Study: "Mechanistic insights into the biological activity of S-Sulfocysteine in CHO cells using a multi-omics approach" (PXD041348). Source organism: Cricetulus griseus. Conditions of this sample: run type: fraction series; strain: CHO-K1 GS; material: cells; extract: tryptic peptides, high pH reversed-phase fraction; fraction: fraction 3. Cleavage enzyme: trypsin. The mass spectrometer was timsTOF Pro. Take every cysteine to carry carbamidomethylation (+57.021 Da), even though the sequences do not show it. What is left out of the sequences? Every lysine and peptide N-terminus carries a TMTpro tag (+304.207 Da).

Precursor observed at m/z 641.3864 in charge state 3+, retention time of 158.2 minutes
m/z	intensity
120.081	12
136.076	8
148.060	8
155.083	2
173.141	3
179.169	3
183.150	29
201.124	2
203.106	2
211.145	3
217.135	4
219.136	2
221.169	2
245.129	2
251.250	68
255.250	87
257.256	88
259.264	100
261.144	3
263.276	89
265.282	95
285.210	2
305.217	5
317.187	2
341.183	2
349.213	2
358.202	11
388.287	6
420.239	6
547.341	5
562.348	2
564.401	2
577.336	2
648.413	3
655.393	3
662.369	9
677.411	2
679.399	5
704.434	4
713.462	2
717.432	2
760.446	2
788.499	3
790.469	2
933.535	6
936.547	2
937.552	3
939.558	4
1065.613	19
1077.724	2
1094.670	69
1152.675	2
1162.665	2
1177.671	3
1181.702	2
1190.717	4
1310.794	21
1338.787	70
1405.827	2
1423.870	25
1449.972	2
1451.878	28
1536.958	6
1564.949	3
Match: DLEKPFLLPIE (prob. 99%)
Modifications: only the fixed ones | Elemental formula: C79[13C]14H150N14[15N]4O24 | Monoisotopic mass: 1921.1421 Da | Mass error: -2.5 ppm | Bonds covered: 8 of 10 | Observed mass: 1921.137 Da | Specificity: one end was not made by the enzyme | Residues the ladder does not order: L2-E3, P5-F6
Interpreted peaks:
m/z 120.081: immonium F
m/z 148.060: y1
m/z 261.144: y2
m/z 358.202: y3
m/z 420.239: b1
m/z 662.369: b3
m/z 717.432: b7-H2O(2+)
m/z 1094.670: b4
m/z 1310.794: a6
m/z 1338.787: b6
m/z 1423.870: a7
m/z 1451.878: b7
m/z 1536.958: a8
m/z 1564.949: b8